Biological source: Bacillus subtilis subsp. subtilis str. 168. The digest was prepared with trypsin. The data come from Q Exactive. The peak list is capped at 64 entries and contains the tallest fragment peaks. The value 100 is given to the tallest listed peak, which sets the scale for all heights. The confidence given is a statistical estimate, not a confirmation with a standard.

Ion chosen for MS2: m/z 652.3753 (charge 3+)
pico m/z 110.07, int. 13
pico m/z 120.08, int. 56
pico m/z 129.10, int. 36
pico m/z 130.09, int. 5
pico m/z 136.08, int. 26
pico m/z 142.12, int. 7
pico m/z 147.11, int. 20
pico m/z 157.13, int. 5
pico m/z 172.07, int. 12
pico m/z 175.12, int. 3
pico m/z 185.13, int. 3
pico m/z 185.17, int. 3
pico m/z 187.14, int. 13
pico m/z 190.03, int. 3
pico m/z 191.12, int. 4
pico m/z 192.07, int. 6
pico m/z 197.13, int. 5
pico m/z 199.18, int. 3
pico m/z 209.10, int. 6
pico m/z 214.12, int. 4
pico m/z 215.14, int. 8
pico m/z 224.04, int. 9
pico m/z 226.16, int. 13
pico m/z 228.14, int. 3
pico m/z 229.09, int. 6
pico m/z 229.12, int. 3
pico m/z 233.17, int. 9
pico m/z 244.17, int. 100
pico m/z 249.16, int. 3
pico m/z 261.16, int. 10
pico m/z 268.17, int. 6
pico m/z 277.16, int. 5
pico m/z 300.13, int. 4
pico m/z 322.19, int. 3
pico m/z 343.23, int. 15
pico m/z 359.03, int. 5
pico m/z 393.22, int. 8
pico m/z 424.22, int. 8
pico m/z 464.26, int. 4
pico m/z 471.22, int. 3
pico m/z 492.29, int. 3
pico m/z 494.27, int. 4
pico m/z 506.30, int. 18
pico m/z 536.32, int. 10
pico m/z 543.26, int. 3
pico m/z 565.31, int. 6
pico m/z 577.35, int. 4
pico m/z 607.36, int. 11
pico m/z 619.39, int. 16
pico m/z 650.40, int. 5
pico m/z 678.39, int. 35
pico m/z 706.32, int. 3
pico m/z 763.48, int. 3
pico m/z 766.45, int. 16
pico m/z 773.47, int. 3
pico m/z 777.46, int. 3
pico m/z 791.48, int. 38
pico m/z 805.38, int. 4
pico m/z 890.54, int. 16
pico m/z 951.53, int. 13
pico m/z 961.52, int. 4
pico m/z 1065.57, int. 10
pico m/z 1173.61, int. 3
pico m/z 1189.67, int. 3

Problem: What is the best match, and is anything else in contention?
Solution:
#1 LTALHAALVNGGAFLYVPK [0.99]

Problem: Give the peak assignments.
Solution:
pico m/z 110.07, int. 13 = Imm-H
pico m/z 120.08, int. 56 = Imm-F
pico m/z 129.10, int. 36 = y1-18
pico m/z 130.09, int. 5 = y1-17
pico m/z 136.08, int. 26 = Imm-Y
pico m/z 142.12, int. 7 = n/a
pico m/z 147.11, int. 20 = y1
pico m/z 157.13, int. 5 = internal AL-28
pico m/z 172.07, int. 12 = internal NG
pico m/z 175.12, int. 3 = n/a
pico m/z 185.13, int. 3 = internal AL
pico m/z 185.17, int. 3 = n/a
pico m/z 187.14, int. 13 = a2
pico m/z 190.03, int. 3 = n/a
pico m/z 191.12, int. 4 = n/a
pico m/z 192.07, int. 6 = n/a
pico m/z 197.13, int. 5 = b2-18
pico m/z 199.18, int. 3 = n/a
pico m/z 209.10, int. 6 = internal HA
pico m/z 214.12, int. 4 = internal VN
pico m/z 215.14, int. 8 = b2
pico m/z 224.04, int. 9 = n/a
pico m/z 226.16, int. 13 = y2-18
pico m/z 228.14, int. 3 = n/a
pico m/z 229.09, int. 6 = internal NGG
pico m/z 229.12, int. 3 = n/a
pico m/z 233.17, int. 9 = internal FL-28
pico m/z 244.17, int. 100 = y2
pico m/z 249.16, int. 3 = internal LY-28
pico m/z 261.16, int. 10 = internal FL
pico m/z 268.17, int. 6 = b3-18
pico m/z 277.16, int. 5 = internal LY
pico m/z 300.13, int. 4 = internal NGGA
pico m/z 322.19, int. 3 = internal ALH
pico m/z 343.23, int. 15 = y3
pico m/z 359.03, int. 5 = n/a
pico m/z 393.22, int. 8 = internal ALHA
pico m/z 424.22, int. 8 = internal FLY
pico m/z 464.26, int. 4 = n/a
pico m/z 471.22, int. 3 = n/a
pico m/z 492.29, int. 3 = n/a
pico m/z 494.27, int. 4 = n/a
pico m/z 506.30, int. 18 = y4
pico m/z 536.32, int. 10 = b5
pico m/z 543.26, int. 3 = n/a
pico m/z 565.31, int. 6 = n/a
pico m/z 577.35, int. 4 = n/a
pico m/z 607.36, int. 11 = b6
pico m/z 619.39, int. 16 = y5
pico m/z 650.40, int. 5 = a7
pico m/z 678.39, int. 35 = b7
pico m/z 706.32, int. 3 = n/a
pico m/z 763.48, int. 3 = a8
pico m/z 766.45, int. 16 = y6
pico m/z 773.47, int. 3 = b8-18
pico m/z 777.46, int. 3 = n/a
pico m/z 791.48, int. 38 = b8
pico m/z 805.38, int. 4 = n/a
pico m/z 890.54, int. 16 = b9
pico m/z 951.53, int. 13 = y9
pico m/z 961.52, int. 4 = n/a
pico m/z 1065.57, int. 10 = y10
pico m/z 1173.61, int. 3 = n/a
pico m/z 1189.67, int. 3 = b13

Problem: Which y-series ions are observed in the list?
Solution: y1, y2, y3, y4, y5, y6, y9 and y10.

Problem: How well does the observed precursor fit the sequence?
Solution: Calculated m/z: 652.3753; error: 0.0 ppm.

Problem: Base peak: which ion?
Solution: m/z 244.17 is labelled y2, which refers to the last 2 residues (PK), charge 1+.

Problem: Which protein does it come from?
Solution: Iron-sulfur cluster assembly protein SufD (sufD, O32165), residues 146 to 164.